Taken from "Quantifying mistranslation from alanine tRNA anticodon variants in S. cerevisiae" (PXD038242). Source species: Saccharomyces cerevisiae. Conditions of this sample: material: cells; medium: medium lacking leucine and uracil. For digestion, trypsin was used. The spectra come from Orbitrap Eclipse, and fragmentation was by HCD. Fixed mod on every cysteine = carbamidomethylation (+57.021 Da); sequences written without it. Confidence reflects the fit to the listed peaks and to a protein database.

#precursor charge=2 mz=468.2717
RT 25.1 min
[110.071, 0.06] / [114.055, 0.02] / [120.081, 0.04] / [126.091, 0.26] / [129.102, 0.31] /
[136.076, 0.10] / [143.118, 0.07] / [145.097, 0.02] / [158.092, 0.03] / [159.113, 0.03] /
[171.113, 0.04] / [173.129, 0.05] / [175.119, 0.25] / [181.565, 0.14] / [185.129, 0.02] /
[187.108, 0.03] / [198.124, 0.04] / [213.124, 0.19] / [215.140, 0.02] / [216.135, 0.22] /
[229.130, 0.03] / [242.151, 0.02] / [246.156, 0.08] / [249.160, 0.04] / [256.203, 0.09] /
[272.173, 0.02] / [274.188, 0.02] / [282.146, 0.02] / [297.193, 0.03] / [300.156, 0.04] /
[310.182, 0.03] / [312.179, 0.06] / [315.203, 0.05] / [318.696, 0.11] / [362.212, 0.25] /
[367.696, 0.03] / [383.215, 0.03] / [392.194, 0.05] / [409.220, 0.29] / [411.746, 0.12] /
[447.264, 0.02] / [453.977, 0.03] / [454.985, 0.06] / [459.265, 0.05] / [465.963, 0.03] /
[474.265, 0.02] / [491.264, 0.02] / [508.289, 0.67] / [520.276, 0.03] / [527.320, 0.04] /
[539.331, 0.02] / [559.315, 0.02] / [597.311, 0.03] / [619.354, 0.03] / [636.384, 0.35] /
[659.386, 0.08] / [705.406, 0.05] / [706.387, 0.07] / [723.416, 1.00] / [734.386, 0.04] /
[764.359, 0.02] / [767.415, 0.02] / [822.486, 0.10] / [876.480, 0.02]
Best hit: [Acetyl]-AVSKVYAR
Probability: 0.99
Calculated monoisotopic mass: 934.5236 Da | Mass error: +5.6 ppm | Share of listed intensity explained: 71% | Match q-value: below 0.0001 | Residues whose order the peaks leave open: none
Explained peaks: 114.055 (b1), 136.076 (immonium Y), 158.092 (y1-NH3), 159.113 (internal-VS-CO), 175.119 (y1), 185.129 (a2), 187.108 (internal-VS), 198.124 (internal-SK-H2O), 213.124 (b2), 216.135 (internal-SK), 229.130 (y2-NH3), 246.156 (y2), 282.146 (b3-H2O), 297.193 (internal-VSK-H2O), 300.156 (b3), 310.182 (y5-NH3++), 315.203 (internal-VSK), 318.696 (y5++), 362.212 (y6++), 392.194 (y3-NH3), 409.220 (y3), 411.746 (y7++), 459.265 (precursor-H2O++), 491.264 (y4-NH3), 508.289 (y4), 527.320 (b5), 619.354 (y5-NH3), 636.384 (y5), 705.406 (y6-H2O), 706.387 (y6-NH3), 723.416 (y6), 822.486 (y7)